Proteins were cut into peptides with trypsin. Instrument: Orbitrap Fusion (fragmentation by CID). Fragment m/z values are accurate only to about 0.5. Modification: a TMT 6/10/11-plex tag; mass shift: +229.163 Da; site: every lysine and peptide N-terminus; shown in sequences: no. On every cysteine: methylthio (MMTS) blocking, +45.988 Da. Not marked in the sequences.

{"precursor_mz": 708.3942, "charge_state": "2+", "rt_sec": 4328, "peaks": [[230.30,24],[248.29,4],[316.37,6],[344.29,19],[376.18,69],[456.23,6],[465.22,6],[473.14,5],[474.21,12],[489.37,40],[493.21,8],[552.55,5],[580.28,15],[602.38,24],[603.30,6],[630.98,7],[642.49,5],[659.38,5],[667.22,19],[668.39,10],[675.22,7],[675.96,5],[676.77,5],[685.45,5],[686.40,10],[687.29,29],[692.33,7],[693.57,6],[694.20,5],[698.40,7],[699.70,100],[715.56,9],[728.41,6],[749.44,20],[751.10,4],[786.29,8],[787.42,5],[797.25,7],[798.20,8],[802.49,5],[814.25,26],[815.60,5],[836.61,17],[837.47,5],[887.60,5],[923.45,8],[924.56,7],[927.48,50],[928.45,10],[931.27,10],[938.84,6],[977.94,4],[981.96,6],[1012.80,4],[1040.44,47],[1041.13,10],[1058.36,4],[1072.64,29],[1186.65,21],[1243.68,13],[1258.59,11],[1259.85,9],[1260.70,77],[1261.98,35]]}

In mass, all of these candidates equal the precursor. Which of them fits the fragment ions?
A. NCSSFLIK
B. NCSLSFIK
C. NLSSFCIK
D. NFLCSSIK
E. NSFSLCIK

Best fit: A

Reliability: near certain
Fragment assignments:
  699.70 p-H2O++
  376.18 y1
  927.48 b6
  1040.44 b7
  489.37 y2
  1072.64 y7
  814.25 b5
  602.38 y3
  749.44 y4
  667.22 b4
  344.29 b1
  836.61 y5
  580.28 b3
  928.45 b6 isotope
  668.39 b4 isotope
  923.45 y6
  493.21 b2
  786.29 a5
  797.25 b5-NH3
  603.30 y3 isotope
  316.37 a1
  465.22 a2
  837.47 y5 isotope